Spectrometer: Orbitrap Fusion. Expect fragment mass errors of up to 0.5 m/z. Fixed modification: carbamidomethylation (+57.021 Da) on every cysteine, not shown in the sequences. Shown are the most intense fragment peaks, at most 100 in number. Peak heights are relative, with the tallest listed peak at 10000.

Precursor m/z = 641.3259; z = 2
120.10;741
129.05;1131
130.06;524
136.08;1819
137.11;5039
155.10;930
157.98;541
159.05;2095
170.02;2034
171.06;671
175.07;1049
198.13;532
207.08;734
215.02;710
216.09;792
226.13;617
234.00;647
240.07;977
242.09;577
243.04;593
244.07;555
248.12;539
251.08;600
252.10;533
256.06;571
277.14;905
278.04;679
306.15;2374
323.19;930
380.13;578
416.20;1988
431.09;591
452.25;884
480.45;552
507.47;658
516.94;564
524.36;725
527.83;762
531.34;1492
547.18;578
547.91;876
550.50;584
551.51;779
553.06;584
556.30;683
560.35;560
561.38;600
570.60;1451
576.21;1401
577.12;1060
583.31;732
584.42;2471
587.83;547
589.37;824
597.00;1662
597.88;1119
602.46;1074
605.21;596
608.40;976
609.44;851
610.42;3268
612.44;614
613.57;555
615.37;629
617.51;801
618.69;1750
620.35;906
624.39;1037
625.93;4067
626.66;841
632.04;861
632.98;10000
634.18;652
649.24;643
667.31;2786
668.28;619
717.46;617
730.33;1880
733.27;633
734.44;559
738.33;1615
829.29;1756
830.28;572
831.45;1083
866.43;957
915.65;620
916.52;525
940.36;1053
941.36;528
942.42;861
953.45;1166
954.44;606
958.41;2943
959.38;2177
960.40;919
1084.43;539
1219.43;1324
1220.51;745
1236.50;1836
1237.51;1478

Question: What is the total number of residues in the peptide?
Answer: Peptide length = 14 residues.

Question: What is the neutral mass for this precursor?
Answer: M = (m/z − 1.00728) × 2 = 1280.637 Da.

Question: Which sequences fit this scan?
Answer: LGSASQAGPPGSSR[Label:13C(6)15N(4)] (prob. 99%)

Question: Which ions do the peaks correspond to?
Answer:
171.06  b2
240.07  b3-H2O
416.20  y4 or b5
556.30  y12++
610.42  y6
615.37  b7
649.24  y7-H2O
667.31  y7
668.28  y7 isotope
738.33  y8
866.43  y9 or b10
953.45  y10
954.44  y10 isotope

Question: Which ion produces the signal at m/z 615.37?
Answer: The ion observed at m/z 615.37 is b7. It represents the first 7 residues (LGSASQA), charge 1+.